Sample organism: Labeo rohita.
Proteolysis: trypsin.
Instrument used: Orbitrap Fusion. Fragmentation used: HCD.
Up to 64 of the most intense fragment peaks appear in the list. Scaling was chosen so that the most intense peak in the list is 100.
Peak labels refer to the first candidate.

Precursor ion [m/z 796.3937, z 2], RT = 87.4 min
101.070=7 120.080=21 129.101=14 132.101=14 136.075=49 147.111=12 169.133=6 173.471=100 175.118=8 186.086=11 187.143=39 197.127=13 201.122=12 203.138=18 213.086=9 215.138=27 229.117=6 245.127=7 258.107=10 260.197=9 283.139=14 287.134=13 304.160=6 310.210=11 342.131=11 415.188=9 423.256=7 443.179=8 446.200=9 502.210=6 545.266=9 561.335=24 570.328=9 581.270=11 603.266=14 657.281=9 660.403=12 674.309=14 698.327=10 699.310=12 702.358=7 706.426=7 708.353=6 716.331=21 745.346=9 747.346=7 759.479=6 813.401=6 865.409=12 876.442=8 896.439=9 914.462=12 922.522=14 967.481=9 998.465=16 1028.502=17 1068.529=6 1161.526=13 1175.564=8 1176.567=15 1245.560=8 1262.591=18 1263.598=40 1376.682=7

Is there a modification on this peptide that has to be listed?
No, nothing to report.

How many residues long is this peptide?
Number of residues: 15.

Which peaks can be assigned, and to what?
132.10 [y1+], 203.14 [y2+], 708.35 [y6+], 876.44 [y8+], 287.13 [b3+], 415.19 [b4+], 716.33 [b7+], 998.47 [b10+], 1161.53 [b11+], 698.33 [b7-H2O+], 699.31 [b7-NH3+], 283.14 [PAN internal], 446.20 [PANY internal], 545.27 [PANYV internal], 674.31 [PANYVE internal], 101.07 [immonium Q], 136.08 [immonium Y]

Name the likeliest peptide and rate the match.
TGQQGMLPANYVEAI
Confidence: near certain
Apparently also in the isolation window: LTISFNNETFYIK [z=2] - 147.11 [y1+], 215.14 [b2+], 260.20 [y2+], 423.26 [y3+], 570.33 [y4+], 914.46 [y7+], 1028.50 [y8+], 1175.56 [y9+], 1262.59 [y10+]